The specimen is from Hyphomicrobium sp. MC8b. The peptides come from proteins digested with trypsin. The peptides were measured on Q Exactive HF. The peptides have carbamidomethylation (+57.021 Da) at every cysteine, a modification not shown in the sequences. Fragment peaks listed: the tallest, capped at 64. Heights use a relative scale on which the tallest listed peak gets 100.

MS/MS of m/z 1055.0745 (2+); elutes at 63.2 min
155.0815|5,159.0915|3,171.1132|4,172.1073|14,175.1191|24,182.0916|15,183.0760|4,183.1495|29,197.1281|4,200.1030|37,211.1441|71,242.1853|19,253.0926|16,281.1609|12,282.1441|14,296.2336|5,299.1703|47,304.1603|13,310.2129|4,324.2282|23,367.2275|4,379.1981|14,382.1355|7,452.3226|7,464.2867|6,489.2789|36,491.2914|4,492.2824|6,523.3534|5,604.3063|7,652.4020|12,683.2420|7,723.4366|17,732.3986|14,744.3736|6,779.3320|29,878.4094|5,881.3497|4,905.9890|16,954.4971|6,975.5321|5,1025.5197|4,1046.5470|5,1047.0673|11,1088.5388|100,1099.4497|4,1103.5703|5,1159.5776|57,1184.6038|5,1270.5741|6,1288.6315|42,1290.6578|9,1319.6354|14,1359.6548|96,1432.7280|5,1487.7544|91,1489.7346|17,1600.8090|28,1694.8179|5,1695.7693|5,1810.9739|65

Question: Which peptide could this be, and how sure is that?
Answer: QAVPLIKAEAPLVGTGMEER (prob. 99%)

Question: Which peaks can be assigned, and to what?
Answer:
AV internal: 171.1132
a2: 172.1073
y1: 175.1191
b2-H2O: 182.0916
b2-NH3: 183.0760
PL-CO internal: 183.1495
VP internal: 197.1281
b2: 200.1030
PL internal: 211.1441
IK internal: 242.1853
b3-H2O: 281.1609
b3-NH3: 282.1441
b3: 299.1703
y2: 304.1603
VPL internal: 310.2129
PLI internal: 324.2282
b4-NH3: 379.1981
PLIK internal: 452.3226
b5-H2O: 491.2914
b5-NH3: 492.2824
PLIKAE internal: 652.4020
y14++: 744.3736
y7: 779.3320
y8: 878.4094
y17++: 905.9890
precursor-NH3++: 1046.5470
y10: 1088.5388
y11: 1159.5776
y12: 1288.6315
y13: 1359.6548
y14: 1487.7544
y17: 1810.9739

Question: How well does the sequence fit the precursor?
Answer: The error is +2.1 ppm relative to the theoretical m/z of 1055.0723.

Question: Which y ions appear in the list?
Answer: y1, y2, y7, y8, y10, y11, y12, y13, y14 and y17.

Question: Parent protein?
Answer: DNA-directed RNA polymerase subunit beta (rpoB, A0A1I7NCW8, Hyphomicrobium facile), residues 697 to 716 (other genes whose proteins hold it: 1).

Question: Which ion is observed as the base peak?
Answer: The ion y10 accounts for m/z 1088.5388: the last 10 residues (PLVGTGMEER), charge 1+.